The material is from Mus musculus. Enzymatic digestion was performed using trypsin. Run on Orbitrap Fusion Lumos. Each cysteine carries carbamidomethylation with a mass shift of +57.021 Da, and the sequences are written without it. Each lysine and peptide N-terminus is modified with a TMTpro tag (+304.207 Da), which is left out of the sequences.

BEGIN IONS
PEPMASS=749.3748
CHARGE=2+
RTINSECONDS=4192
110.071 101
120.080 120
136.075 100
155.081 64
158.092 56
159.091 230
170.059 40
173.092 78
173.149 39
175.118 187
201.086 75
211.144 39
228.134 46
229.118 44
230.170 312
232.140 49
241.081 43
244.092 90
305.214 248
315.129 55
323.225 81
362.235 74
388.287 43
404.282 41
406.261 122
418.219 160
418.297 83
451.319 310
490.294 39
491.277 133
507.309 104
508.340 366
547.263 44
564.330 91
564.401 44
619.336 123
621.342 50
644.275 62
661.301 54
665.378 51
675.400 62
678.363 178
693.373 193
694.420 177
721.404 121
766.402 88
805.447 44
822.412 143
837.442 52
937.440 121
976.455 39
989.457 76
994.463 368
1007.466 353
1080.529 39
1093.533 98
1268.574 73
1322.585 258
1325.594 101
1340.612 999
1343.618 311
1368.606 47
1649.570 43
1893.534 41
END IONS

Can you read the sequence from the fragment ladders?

The neutral mass of the precursor (m/z 749.3748, 2+) is 1496.735 Da.

y series read C-terminus first; origin at water plus a proton (19.018):
y1 175.118: +156.100 = R
y2 232.140: +57.022 = G
y3 418.219: +186.079 = W
y4 547.263: +129.044 = E
y5 661.301: +114.038 = N
y ion 1007.466: +346.165 = a gap, left open
How far from the last y ion to MH+? 490.28 = a gap, perhaps W, or A + D, or E + G, after taking off the terminal +304.21

b series, reading in from the N-terminus, initial value a proton (1.007):
b ion 491.277: +490.270 = a gap, perhaps W, or A + D, or E + G, after taking off the terminal +304.21
b ion 619.336: +128.059 = Q
b ion 766.402: +147.066 = F
b ion 837.442: +71.040 = A
b ion 1080.529: +243.087 = a gap, perhaps D + Q, or E + N, or G + W
Mass difference, last b ion to MH+ minus H2O: 399.20 = a gap, left open

Together the steps give <490.270>QFANEWGR, with each open stretch written as its mass.

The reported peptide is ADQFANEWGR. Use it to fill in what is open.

490.270 = [TMTpro]-AD (calculated 490.271)
Peptide mass: 1496.733 Da (calculated).

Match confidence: very strong
Fragment matches: 120.080 -> imm(F) | 158.092 -> y1-NH3 | 159.091 -> imm(W) | 175.118 -> y1 | 232.140 -> y2 | 305.214 -> whole tag | 315.129 -> ANE internal | 418.219 -> y3 | 491.277 -> b2 | 547.263 -> y4 | 619.336 -> b3 | 644.275 -> y5-NH3 | 661.301 -> y5 | 766.402 -> b4 | 837.442 -> b5 | 989.457 -> y8-H2O | 1007.466 -> y8 | 1080.529 -> b7